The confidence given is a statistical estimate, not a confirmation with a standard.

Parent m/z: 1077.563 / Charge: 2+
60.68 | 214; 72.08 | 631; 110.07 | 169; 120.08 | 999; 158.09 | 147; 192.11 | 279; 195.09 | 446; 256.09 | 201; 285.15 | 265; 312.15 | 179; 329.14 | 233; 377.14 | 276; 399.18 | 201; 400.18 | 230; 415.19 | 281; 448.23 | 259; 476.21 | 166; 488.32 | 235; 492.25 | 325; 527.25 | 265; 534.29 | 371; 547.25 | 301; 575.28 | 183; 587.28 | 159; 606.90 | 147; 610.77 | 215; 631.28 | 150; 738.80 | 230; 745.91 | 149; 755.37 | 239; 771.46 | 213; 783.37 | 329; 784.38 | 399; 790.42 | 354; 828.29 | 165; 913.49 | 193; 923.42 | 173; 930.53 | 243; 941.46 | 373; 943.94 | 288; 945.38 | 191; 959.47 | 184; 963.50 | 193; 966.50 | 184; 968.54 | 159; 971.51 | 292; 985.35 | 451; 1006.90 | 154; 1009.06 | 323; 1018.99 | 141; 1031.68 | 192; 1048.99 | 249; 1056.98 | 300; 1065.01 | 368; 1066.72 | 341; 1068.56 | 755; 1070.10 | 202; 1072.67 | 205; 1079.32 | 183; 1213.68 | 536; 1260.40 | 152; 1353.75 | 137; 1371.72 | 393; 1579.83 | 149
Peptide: VNDFVAHGTPSVDVVETLVR, good
Molecular formula: C95H152N26O31 | Calculated mass: 2153.1117 Da | Explained intensity: 34% | Backbone bonds with an ion: 7 of 19 | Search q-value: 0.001 | Source protein: Large ribosomal subunit protein uL30 (rpl30P, I3R7N8) | Neutral mass: 2153.111 Da
Identified fragments: 72.08: immonium V, 110.07: immonium H, 120.08: immonium F, 158.09: y1-NH3, 399.18: int(PSVD), 476.21: b4, 488.32: y4, 575.28: b5, 745.91: y14-H2O++, 783.37: b7, 790.42: y15++, 913.49: y17++, 930.53: y8, 941.46: b9, 1068.56: precursor-H2O++, 1213.68: y11, 1353.75: y13-H2O, 1579.83: y15

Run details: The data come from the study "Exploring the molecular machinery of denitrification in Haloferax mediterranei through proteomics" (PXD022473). The sample under study is from Haloferax mediterranei ATCC 33500. Sample conditions: strain: R-4 (ATCC 33500); material: membrane fraction (detergent micelles); genotype: wild type; treatment: anaerobic with 50 mM nitrate (denitrifying); time: 6 days anaerobic incubation; medium: 20% salt water with 0.5% yeast extract; extract: Triton X-100 solubilised membrane proteins; method: reversed-phase peptide LC, positive ESI QTOF, Auto MS/MS. The proteins were cleaved with trypsin. The data were collected using CID fragmentation.